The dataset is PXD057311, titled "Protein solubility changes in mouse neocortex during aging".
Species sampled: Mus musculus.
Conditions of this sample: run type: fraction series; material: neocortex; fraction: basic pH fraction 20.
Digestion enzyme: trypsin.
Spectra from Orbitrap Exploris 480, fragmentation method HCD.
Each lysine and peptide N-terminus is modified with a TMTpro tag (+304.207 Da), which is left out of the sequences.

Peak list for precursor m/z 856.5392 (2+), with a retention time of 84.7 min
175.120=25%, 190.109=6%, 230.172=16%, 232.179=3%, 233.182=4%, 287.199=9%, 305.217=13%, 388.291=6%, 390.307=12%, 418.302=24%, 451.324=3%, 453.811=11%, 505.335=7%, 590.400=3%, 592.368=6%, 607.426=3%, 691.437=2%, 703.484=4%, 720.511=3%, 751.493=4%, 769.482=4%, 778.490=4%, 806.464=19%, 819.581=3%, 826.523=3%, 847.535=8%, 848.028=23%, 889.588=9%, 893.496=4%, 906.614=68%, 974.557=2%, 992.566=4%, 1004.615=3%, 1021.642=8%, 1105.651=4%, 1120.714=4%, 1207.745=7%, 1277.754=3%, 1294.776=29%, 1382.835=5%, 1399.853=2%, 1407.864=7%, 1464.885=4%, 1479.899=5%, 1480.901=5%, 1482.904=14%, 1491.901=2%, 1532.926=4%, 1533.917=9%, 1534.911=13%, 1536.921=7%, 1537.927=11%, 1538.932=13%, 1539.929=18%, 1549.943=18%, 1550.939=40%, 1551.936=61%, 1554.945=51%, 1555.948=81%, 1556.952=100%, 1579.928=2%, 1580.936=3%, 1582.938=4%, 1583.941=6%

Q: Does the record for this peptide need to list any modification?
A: No.

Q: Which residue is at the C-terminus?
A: Arginine [R].

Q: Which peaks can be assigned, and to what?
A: y1 +R = 175.120 | y2 +K = 607.426 | y3 +L = 720.511 | y4 +V = 819.581 | y5 +S = 906.614 | y5++ = 453.811 | y6 +D = 1021.642 | y7 +V = 1120.714 | y8 +S = 1207.745 | y9 +S = 1294.776 | b1 +L = 418.302 | b2 +S = 505.335 | b3 +S = 592.368 | b4 +V = 691.437 | b5 +D = 806.464 | b6 +S = 893.496 | b7 +V = 992.566 | b8 +L = 1105.651 | b9++ +K = 769.482 | y2-NH3 = 590.400 | y3-NH3 = 703.484 | y5-NH3 = 889.588 | y6-NH3 = 1004.615 | y9-NH3 = 1277.754 | b7-H2O = 974.557 | a1 = 390.307 | p-H2O++ = 847.535 | p-NH3++ = 848.028 | intact tag = 305.217

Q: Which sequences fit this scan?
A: LSSVDSVLKR (confidence 99%)